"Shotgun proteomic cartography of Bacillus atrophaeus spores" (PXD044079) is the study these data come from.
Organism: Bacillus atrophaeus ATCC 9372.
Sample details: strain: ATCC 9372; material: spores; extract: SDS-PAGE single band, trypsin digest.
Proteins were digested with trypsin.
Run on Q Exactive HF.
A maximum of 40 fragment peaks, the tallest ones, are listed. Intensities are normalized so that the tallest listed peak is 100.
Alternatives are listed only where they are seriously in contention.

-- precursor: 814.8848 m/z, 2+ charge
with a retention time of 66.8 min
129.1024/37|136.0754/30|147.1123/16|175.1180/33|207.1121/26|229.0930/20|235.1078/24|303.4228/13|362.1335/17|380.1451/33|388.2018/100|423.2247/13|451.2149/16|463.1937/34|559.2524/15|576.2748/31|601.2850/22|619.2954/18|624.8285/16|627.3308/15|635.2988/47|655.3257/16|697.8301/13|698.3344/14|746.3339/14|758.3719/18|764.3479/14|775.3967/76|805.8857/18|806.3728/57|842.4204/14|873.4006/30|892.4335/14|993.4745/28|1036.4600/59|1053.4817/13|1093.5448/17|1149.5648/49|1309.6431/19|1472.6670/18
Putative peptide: SFNNIYDMAQNRR, 90%
Formula: C68H105N23O22S | Calculated monoisotopic mass: 1627.7525 Da | Precursor mass error: +1.5 ppm | Matched intensity: 56% | Bond coverage: 5 of 12 | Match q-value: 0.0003 | Protein's organism: Bacillus atrophaeus | Order taken from the database: S1-F2, Y6-D7, M8-R12
Peak annotations: 388.2018 y6^2+ | 775.3967 y6 | 1036.4600 y8-NH3 | 806.3728 precursor-NH3^2+ | 463.1937 b4 | 175.1180 y1 | 576.2748 b5 | 136.0754 Y immonium | 873.4006 y7-NH3 | 207.1121 a2 | 235.1078 b2 | 229.0930 int. NN | 758.3719 y6-NH3 | 559.2524 b5-NH3 | 627.3308 y5-NH3 | 698.3344 y11^2+ M+1 | 697.8301 y11^2+ | 1053.4817 y8
Likely co-fragmented peptide: YTDVGSLKEPDFEK, charge 2, m/z 814.40; its peaks: 147.1123 y1 | 380.1451 b3 | 423.2247 y3 | 635.2988 y5 | 764.3479 y6 | 892.4335 y7